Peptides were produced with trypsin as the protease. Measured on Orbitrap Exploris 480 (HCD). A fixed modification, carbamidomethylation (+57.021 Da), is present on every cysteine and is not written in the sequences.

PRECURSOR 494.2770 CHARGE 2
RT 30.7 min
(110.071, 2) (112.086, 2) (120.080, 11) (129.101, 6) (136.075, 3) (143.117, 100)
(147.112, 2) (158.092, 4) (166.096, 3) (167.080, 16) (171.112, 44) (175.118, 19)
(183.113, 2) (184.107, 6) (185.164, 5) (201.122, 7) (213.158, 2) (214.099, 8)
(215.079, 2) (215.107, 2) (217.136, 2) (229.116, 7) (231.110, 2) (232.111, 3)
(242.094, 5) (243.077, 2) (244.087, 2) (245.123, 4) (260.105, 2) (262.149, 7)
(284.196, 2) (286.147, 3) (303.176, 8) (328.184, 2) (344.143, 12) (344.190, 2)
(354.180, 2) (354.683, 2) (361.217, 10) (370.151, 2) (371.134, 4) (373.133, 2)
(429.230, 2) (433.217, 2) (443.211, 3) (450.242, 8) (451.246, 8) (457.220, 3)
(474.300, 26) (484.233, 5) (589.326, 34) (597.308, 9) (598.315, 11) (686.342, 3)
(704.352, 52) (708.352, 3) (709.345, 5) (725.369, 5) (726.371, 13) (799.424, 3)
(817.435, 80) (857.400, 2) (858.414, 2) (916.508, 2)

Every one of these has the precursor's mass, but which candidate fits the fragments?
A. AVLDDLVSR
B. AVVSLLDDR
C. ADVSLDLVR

Answer: A (AVLDDLVSR). Matched b and y ions stand at 10 for A, 4 for B and 2 for C.

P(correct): 99%
Annotated peaks:
112.086 → imm R-NH3
143.117 → a2
158.092 → y1-NH3
171.112 → b2
175.118 → y1
185.164 → internal VL-CO
201.122 → internal LD-CO
213.158 → internal VL
229.116 → internal LD
245.123 → y2-NH3
262.149 → y2
284.196 → b3
328.184 → internal VLD
344.143 → internal LDD
344.190 → y3-NH3
361.217 → y3
443.211 → internal VLDD
450.242 → y8-NH3(2+)
474.300 → y4
589.326 → y5
686.342 → y6-H2O
704.352 → y6
799.424 → y7-H2O
817.435 → y7
916.508 → y8